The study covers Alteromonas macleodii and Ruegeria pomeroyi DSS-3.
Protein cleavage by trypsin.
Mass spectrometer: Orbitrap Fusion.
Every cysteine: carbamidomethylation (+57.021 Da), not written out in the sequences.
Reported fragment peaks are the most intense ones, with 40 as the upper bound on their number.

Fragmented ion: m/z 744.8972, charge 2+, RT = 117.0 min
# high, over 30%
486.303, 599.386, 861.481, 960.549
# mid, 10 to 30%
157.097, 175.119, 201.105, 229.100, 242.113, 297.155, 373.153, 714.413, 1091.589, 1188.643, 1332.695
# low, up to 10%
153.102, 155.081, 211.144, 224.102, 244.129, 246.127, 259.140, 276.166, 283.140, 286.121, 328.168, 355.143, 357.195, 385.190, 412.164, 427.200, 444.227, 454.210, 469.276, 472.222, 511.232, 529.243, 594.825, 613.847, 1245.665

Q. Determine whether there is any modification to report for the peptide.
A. No, none to report.

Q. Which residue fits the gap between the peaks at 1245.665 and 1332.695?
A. The gap is 87.030, which matches serine (S), residue mass 87.032.

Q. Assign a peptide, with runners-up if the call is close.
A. GVSGPMVFDLPLTR, high

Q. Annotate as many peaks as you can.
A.
  175.119 y1
  276.166 y2
  486.303 y4
  599.386 y5
  714.413 y6
  861.481 y7
  960.549 y8
  1091.589 y9
  1188.643 y10
  594.825 y10²⁺
  1245.665 y11
  1332.695 y12
  157.097 b2
  244.129 b3
  529.243 b6
  259.140 y2-NH3
  469.276 y4-NH3
  283.140 b4-H2O
  511.232 b6-H2O
  155.081 GP internal
  201.105 PM-CO internal
  211.144 LP internal
  224.102 SGP-H2O internal
  229.100 PM internal
  242.113 SGP internal
  286.121 GPM internal
  328.168 PMV internal
  373.153 SGPM internal
  385.190 GPMV internal

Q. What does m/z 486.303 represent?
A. m/z 486.303, ion y4, the last 4 residues (PLTR), charge 1+.

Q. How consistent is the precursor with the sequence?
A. The calculated m/z is 744.8976, so the error is -0.5 ppm.

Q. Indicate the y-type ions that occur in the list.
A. y1, y2, y4, y5, y6, y7, y8, y9, y10, y11 and y12.

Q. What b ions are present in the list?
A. b2, b3 and b6.